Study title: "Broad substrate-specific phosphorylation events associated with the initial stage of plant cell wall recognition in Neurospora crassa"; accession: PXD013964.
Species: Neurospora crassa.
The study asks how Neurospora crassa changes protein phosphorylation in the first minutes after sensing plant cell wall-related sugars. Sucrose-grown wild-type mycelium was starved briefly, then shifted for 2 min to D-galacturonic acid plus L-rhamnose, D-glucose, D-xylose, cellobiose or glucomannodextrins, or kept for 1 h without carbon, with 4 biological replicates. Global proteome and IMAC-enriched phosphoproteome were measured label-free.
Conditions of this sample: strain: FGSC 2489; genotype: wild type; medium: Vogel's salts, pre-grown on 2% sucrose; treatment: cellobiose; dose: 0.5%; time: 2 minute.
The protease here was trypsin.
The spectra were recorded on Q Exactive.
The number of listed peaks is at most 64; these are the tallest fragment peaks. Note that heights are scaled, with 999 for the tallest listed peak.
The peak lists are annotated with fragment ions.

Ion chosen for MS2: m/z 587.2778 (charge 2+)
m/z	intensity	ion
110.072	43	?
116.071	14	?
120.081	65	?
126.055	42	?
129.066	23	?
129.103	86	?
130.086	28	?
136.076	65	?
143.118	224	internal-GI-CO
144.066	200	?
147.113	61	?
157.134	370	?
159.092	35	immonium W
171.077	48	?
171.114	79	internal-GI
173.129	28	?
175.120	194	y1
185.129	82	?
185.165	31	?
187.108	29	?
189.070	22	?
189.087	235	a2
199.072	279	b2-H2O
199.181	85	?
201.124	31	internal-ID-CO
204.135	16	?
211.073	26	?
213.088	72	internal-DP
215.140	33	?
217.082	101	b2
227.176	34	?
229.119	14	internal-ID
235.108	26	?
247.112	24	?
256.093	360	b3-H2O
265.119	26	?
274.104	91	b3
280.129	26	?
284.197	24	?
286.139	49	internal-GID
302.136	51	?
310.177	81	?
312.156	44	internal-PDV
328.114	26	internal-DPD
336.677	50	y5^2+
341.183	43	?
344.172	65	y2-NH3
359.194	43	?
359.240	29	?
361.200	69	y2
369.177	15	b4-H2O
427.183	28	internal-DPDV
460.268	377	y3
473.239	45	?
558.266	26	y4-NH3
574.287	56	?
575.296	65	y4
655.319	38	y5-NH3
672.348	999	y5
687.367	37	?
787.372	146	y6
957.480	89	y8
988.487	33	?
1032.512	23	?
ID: DTGIDPDVWR (99%)
Molecular formula: C51H76N14O18 | Calculated monoisotopic mass: 1172.5462 Da | Error: -4.4 ppm | Explained intensity: 66% | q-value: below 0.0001 | Protein match: methionine--tRNA ligase (NCU07451, Q7SF04) | Position in protein: 390-399 | Protein's organism: Neurospora crassa | Neutral mass: 1172.541 Da | Residues whose order the peaks leave open: D1-T2